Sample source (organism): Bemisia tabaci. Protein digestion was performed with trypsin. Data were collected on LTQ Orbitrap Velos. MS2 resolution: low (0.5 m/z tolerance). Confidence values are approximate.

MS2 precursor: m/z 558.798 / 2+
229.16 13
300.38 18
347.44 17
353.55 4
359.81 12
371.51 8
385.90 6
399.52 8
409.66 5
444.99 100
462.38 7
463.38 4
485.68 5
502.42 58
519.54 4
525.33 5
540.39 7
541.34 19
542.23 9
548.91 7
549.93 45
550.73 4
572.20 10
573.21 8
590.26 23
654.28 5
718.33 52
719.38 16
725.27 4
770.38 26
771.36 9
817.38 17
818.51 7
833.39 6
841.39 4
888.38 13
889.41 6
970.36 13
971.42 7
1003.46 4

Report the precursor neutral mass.
By the relation M = (m/z − 1.00728) × 2, M is 1115.581 Da.

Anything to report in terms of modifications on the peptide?
No, none.

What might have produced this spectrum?
1. IDAVKQDAEK	confident

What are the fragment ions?
444.99 = y8++, 502.42 = y9++, 718.33 = y6, 549.93 = p-H2O++, 770.38 = b7, 590.26 = y5, 300.38 = b3, 817.38 = y7, 347.44 = y3, 719.38 = y6 M+1, 229.16 = b2, 970.36 = b9, 888.38 = y8, 359.81 = y6++, 572.20 = y5-H2O, 771.36 = b7 M+1, 971.42 = b9 M+1, 462.38 = y4, 818.51 = y7 M+1, 889.41 = y8 M+1, 841.39 = b8, 1003.46 = y9

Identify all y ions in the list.
y3, y4, y5, y6, y7, y8 and y9.

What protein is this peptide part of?
SH3 domain-containing protein (BEMITA_LOCUS3371, A0A9P0CBB6), residues 923 to 932.

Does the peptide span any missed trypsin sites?
1, located after K5.